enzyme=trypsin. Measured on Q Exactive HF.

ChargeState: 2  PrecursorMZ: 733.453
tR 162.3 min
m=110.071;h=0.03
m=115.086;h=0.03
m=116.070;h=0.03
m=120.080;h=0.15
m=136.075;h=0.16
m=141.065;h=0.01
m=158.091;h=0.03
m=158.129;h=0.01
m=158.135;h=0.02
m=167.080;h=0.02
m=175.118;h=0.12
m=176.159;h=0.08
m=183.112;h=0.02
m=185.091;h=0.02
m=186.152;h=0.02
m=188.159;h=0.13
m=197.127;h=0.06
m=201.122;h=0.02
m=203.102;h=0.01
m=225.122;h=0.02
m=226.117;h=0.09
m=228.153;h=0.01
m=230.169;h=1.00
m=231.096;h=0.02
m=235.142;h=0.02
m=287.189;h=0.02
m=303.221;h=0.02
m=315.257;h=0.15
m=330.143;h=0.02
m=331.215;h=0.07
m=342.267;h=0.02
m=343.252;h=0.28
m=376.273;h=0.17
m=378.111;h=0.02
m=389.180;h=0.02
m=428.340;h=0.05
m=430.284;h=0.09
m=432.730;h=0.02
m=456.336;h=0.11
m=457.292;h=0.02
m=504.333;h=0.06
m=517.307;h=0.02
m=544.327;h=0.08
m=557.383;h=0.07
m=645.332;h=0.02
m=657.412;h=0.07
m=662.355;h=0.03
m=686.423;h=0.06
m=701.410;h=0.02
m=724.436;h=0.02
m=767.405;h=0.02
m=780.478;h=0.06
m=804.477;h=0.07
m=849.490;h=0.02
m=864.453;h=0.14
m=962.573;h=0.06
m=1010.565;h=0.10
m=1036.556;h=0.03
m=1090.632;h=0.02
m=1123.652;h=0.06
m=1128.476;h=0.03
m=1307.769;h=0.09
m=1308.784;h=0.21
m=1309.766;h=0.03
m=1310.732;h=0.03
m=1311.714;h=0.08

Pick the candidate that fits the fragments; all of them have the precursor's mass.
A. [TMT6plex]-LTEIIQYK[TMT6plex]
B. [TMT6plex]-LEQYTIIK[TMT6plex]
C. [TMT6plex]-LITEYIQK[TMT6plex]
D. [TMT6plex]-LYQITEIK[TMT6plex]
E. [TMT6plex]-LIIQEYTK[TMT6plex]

Which one? C, [TMT6plex]-LITEYIQK[TMT6plex]. Matched b and y ions by option: 6 for A, 5 for B, 12 for C, 4 for D and 6 for E.

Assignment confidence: confident, 99%
Fragment matches:
| m/z | ion |
|---|---|
| 136.075 | Imm-Y |
| 230.169 | tag ion |
| 315.257 | a1 |
| 343.252 | b1 |
| 376.273 | y1 |
| 428.340 | a2 |
| 456.336 | b2 |
| 504.333 | y2 |
| 557.383 | b3 |
| 686.423 | b4 |
| 780.478 | y4 |
| 849.490 | b5 |
| 962.573 | b6 |
| 1010.565 | y6 |
| 1090.632 | b7 |
| 1123.652 | y7 |